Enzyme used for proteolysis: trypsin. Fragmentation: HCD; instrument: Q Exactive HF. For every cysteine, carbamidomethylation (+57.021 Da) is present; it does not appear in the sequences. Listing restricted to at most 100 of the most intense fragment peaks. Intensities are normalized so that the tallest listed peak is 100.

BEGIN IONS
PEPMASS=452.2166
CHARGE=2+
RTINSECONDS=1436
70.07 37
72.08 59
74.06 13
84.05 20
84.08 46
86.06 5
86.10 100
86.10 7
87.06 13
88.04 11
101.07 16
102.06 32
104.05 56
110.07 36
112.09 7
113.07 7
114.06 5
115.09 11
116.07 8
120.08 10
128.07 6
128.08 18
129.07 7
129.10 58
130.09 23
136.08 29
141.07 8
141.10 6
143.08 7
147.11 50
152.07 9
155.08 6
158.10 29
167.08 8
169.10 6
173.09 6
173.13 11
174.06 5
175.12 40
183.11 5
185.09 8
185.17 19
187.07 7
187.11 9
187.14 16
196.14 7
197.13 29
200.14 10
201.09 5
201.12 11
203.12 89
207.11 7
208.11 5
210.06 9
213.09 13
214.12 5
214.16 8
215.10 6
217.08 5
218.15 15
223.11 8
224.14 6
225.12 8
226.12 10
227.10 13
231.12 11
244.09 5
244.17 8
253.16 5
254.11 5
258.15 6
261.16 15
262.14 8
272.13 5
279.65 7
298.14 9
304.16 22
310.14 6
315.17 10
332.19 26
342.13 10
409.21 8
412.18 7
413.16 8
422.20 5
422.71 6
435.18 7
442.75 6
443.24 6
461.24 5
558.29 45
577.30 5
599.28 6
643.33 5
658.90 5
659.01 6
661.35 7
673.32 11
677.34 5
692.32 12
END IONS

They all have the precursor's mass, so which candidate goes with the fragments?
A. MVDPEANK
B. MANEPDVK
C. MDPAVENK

A. b and y ions matched to peaks: 8 for A, 1 for B and 2 for C.

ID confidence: firm, 99%
Matched peaks:
203.12 → a2
72.08 → immonium V
129.10 → y1-H2O
104.05 → immonium M
147.11 → y1
84.08 → immonium K-NH3
558.29 → y5
70.07 → immonium P
102.06 → immonium E
332.19 → y3
130.09 → y1-NH3
84.05 → immonium E-H2O
261.16 → y2
87.06 → immonium N
673.32 → y6
231.12 → b2
88.04 → immonium D
342.13 → DPE internal
315.17 → y3-NH3
298.14 → PEA internal
412.18 → PEAN internal
279.65 → y5 2+
461.24 → y4